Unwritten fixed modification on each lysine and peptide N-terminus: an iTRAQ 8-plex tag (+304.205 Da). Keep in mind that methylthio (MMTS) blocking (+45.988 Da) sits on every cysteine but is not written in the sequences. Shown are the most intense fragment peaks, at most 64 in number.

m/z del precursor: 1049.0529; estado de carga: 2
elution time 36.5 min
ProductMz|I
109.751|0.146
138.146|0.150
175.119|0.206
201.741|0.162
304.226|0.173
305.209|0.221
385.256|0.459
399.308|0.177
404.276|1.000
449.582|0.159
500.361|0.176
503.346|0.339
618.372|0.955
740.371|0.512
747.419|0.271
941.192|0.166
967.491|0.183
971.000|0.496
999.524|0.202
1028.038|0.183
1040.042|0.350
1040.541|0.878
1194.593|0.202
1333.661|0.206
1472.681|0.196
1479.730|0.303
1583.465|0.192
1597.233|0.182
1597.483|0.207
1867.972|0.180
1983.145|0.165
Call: VVDEGYNPSYGARPLR
Confidence: 90%
PTMs: only the fixed ones
Formula: C86[13C]7H145N26[15N]O28
Precursor error: -2.1 ppm
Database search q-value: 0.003
Residues whose order the peaks leave open: G5-Y6, N7-R13, P14-L15
Assigned peaks:
b1	404.276
b3	618.372
prec-NH3(2+)	1040.541
y13(2+)	740.371
y3	385.256
prec-H2O(2+)	1040.042
b2	503.346
y13	1479.730
b4	747.419
intact tag	305.209
y1	175.119
y12-NH3	1333.661
y9-NH3	999.524
b6	967.491

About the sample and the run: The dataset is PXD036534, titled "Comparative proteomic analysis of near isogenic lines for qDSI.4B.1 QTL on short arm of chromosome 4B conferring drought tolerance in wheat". Source species: Triticum aestivum. Near-isogenic wheat lines differing at the drought tolerance QTL qDSI.4B.1 on chromosome 4BS (tolerant versus susceptible isolines) were grown under well-watered or drought stress conditions, and flag leaves were sampled 7 days after anthesis. Leaf proteomes were compared by iTRAQ 8-plex labelling to find proteins behind the tolerance, with three biological replicates. Experimental condition: strain: near-isogenic line pair qDSI.4B.1-8; material: flag leaf; time: 7 days after anthesis; fraction: 8. Protease used: trypsin. Mass spectrometer used: Q Exactive HF.